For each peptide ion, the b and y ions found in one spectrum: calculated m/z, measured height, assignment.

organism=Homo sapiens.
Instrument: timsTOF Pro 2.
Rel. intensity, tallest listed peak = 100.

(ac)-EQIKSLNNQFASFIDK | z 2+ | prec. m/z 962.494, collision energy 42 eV
375.224[89.4] (y(3))
522.292[100.0] (y(4))
541.298[69.4] (b(4))
609.324[88.2] (y(5))
628.330[50.6] (b(5))
680.361[70.6] (y(6))
741.414[70.6] (b(6))
827.430[58.8] (y(7))
855.457[24.7] (b(7))
955.488[61.2] (y(8))
1069.531[72.9] (y(9))
1097.559[50.6] (b(9))
1183.574[47.1] (y(10))
1244.627[11.8] (b(10))
1296.658[28.2] (y(11))
1315.664[92.9] (b(11))
1383.690[12.9] (y(12))

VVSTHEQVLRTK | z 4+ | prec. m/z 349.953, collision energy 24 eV
248.160[83.8] (y(2))
387.224[56.5] (b(4))
404.262[61.6] (y(3))
497.272[90.9] (b(9)++)
505.791[70.7] (y(8)++)
517.346[49.5] (y(4))
556.315[46.5] (y(9)++)
599.831[89.9] (y(10)++)
616.414[66.7] (y(5))
744.473[98.0] (y(6))
781.384[25.2] (b(7))
873.515[100.0] (y(7))

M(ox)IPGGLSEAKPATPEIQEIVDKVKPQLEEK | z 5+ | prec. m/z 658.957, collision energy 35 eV
358.180[78.0] (b(3))
607.343[62.2] (y(10)++)
713.419[100.0] (y(12)++)
743.393[81.7] (y(6))
748.377[90.2] (b(15)++)
841.970[54.9] (y(14)++)
871.488[36.6] (y(7))
933.469[58.5] (b(18)++)
970.557[65.9] (y(8))
990.011[90.2] (b(19)++)
1097.602[30.5] (y(19)++)
1146.128[13.4] (y(20)++)
1213.679[46.3] (y(10))
1312.747[32.9] (y(11))